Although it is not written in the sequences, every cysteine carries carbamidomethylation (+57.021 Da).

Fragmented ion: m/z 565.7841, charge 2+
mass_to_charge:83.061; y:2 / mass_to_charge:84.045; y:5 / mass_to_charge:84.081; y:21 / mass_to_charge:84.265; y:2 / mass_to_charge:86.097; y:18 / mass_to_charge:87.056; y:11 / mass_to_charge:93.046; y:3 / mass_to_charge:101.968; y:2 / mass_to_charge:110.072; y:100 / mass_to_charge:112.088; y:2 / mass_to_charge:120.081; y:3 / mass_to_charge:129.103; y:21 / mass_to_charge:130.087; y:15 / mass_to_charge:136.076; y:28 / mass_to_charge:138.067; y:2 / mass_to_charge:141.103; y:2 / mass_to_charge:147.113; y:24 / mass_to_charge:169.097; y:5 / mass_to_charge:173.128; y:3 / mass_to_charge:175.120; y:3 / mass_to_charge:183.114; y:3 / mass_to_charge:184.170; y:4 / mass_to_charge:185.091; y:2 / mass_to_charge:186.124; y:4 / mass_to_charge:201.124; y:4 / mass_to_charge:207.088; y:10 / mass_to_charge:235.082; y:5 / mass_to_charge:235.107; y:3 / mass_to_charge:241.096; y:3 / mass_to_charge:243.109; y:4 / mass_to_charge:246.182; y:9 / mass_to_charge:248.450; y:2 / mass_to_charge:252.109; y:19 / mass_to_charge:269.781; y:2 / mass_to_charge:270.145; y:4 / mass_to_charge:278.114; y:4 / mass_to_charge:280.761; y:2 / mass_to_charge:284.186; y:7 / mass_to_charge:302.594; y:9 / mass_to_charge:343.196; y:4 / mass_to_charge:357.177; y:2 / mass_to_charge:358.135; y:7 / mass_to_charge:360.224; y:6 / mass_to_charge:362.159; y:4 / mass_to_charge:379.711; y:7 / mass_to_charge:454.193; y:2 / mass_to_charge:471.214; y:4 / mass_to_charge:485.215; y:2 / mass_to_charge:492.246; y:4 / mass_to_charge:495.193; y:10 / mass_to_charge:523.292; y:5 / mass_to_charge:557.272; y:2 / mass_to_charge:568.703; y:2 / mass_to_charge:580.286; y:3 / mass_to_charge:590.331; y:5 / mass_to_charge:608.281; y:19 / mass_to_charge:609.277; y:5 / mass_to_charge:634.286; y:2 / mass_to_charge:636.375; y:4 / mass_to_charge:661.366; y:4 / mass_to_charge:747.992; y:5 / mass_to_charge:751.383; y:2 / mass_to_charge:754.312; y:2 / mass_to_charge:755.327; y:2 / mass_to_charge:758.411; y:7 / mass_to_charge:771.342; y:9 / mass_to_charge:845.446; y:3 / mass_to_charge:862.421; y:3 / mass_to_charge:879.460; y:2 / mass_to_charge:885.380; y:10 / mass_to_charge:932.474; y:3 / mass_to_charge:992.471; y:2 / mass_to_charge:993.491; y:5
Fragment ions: 147.113 y1, 246.182 y2, 360.224 y3, 523.292 y4, 636.375 y5, 879.460 y7, 993.491 y8, 252.109 b2, 495.193 b4, 608.281 b5, 771.342 b6, 885.380 b7, 129.103 y1-H2O, 130.087 y1-NH3, 343.196 y3-NH3, 862.421 y7-NH3, 235.082 b2-NH3, 362.159 b3-H2O, 754.312 b6-NH3, 580.286 a5, 557.272 precursor-NH3++, 243.109 NQ internal, 278.114 YN internal, 357.177 QDL internal, 358.135 NQD internal, 84.045 imm(Q-NH3), 84.081 imm(K-NH3), 86.097 imm(L/I), 87.056 imm(N), 110.072 imm(H), 136.076 imm(Y)
Proposed peptides:
#1 HNQDLYNVK [0.99]
Elemental formula: C49H75N15O16
Theoretical neutral mass: 1129.5516 Da
Intensity explained: 72%
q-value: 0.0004
Measured neutral mass: 1129.554 Da

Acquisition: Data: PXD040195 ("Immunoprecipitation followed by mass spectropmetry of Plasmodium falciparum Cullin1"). The material is from Plasmodium falciparum 3D7. Immunoprecipitation–mass spectrometry was used to identify interacting partners of Plasmodium falciparum cullin-1. GFP-Trap pull-downs from parasites expressing endogenously GFP-tagged PfCullin-1 were compared with pull-downs from a GFP-expressing control line, in three independent experiments. The protease here was trypsin. The mass spectrometer used was Q Exactive HF, with HCD as the fragmentation method.